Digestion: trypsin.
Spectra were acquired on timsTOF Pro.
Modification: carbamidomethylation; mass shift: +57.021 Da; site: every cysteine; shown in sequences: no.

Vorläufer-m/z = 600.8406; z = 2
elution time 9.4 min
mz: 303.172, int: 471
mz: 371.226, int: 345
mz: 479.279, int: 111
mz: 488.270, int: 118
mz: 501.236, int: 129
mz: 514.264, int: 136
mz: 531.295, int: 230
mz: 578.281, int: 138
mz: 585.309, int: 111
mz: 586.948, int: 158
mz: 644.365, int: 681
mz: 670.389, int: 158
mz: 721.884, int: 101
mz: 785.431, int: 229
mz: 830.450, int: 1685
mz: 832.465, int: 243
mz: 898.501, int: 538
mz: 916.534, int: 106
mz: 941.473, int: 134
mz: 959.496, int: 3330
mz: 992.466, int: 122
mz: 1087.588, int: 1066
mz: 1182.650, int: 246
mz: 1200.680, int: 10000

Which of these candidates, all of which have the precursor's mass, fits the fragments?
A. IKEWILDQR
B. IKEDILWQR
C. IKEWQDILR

Option A. Matched b and y ions by option: 9 for A, 6 for B and 5 for C.

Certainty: 99%
What each peak is: 303.17: y2; 531.30: y4; 644.37: y5; 830.45: y6; 959.50: y7; 1087.59: y8; 371.23: b3; 670.39: b5; 898.50: b7; 514.26: y4-NH3; 941.47: y7-H2O